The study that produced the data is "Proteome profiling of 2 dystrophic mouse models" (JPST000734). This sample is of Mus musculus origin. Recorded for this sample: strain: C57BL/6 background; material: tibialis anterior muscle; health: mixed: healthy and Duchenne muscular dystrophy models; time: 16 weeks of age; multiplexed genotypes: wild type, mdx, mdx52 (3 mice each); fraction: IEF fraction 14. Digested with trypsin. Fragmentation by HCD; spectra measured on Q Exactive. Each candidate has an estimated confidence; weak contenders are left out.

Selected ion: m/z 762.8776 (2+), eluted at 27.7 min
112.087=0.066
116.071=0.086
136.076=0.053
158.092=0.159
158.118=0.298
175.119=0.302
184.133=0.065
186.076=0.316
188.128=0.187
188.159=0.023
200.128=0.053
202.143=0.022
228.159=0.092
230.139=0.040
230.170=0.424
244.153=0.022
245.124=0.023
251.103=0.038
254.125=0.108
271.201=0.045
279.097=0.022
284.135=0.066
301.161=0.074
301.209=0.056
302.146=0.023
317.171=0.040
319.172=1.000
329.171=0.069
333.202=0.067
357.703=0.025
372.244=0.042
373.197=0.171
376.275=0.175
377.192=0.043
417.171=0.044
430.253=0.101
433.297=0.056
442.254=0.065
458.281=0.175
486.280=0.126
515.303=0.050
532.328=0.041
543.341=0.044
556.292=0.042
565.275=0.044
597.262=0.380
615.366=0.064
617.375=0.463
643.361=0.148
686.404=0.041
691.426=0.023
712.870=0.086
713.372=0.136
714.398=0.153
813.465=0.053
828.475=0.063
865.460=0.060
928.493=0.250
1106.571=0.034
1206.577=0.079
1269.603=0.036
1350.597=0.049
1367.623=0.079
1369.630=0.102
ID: [+229.1629]-K[+100.0160]GQAVDYDGSR
Reliability: 90%
Not ruled out: n/a
Molecular formula: C61[13C]4H102N17[15N]O24 | Mass error: -0.8 ppm | Cleavages seen: 8 of 10 | Protein: Protein disulfide-isomerase A4 (Pdia4, P08003) | Species: Mus musculus | Order taken from the database: Y7-D8, G9-S10
Assigned peaks:
- y1, 175.119
- y3, 319.172
- y5, 597.262
- b1, 458.281
- b2, 515.303
- b3, 643.361
- b4, 714.398
- b5, 813.465
- b6, 928.493
- b8, 1206.577
- y1-NH3, 158.092
- y2-NH3, 245.124
- y3-H2O, 301.161
- y3-NH3, 302.146
- y4-NH3, 417.171
- a3, 615.366
- a4, 686.404
- int DY-CO, 251.103
- int DY, 279.097
- immonium R-NH3, 112.087
- immonium Y, 136.076
- intact tag, 230.170